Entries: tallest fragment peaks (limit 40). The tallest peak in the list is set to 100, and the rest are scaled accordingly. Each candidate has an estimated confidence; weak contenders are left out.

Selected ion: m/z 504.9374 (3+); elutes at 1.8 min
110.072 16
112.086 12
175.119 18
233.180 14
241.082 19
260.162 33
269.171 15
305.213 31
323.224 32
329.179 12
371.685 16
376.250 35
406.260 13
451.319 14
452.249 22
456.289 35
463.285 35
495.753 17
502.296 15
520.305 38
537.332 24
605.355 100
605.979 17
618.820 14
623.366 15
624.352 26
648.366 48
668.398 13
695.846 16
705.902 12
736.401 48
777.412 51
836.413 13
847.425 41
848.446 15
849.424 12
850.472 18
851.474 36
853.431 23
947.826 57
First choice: [TMTpro]-ASGQEMN[Ammonia-loss]GK[TMTpro], favoured
Identified fragments:
305.213: cleaved tag
376.250: b1+
451.319: y1+
463.285: b2+
502.296: b3-H2O+
520.305: b3+
605.355: y3+
648.366: b4+
736.401: y4+
777.412: b5+
847.425: y5-H2O+

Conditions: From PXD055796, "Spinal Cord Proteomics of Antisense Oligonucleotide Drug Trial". organism=Homo sapiens. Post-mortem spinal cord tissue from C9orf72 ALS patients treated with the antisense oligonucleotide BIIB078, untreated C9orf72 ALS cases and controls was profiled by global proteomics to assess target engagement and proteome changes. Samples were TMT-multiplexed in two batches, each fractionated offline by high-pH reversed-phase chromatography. The protein sample was treated with trypsin for digestion. Acquisition details: instrument Orbitrap Astral, fragmentation HCD.